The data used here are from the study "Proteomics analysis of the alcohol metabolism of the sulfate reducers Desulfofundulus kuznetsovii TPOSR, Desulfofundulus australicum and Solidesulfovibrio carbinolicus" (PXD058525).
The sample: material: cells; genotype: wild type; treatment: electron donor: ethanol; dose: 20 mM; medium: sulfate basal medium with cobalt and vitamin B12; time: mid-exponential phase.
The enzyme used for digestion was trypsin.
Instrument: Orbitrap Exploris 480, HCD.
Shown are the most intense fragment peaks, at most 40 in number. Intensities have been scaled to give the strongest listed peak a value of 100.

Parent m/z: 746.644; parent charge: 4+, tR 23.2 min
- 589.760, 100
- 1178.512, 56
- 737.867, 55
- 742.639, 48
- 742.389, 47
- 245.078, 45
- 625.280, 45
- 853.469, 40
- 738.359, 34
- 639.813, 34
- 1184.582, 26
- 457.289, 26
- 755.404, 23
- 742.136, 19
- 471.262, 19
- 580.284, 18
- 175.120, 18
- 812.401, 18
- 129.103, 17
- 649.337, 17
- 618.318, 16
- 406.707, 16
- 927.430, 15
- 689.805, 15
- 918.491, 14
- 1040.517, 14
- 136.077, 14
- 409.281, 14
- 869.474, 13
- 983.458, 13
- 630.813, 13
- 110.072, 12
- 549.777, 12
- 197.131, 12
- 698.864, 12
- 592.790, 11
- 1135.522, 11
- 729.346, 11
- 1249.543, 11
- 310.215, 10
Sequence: YSQKEEFKHTPVIVISGLDGHDQSIR (strong, 90%)
PTMs: none | Molecular formula: C132H207N37O42 | Calculated monoisotopic mass: 2982.5199 Da | Intensity explained: 59% | Bonds covered: 10 of 25 | Protein: Response regulator (C3Y92_14665, A0A4P6I3E0) | Residues: 68-93 | Neutral mass: 2982.547 Da | Order not fixed by the main ion series: Y1-K8, H9-T10, P11-V12, S16-L18, G20-H21, D22-I25
Peak assignments:
- 737.867: b12++
- 742.639: prec-NH3++++ M+1
- 742.389: prec-NH3++++
- 853.469: y16++
- 738.359: y6-NH3
- 639.813: b10++
- 1184.582: y11
- 755.404: y14++
- 742.136: prec-H2O++++
- 580.284: b9-H2O++
- 175.120: y1
- 812.401: y7
- 649.337: y12++
- 618.318: y5
- 406.707: y7++
- 927.430: y8
- 1040.517: b8
- 136.077: imm. Y
- 409.281: internal-PVIV
- 630.813: b10-H2O++
- 110.072: imm. H
- 197.131: internal-PV
- 698.864: y13++
- 592.790: y11++
- 729.346: b12-NH3++
- 310.215: internal-PVI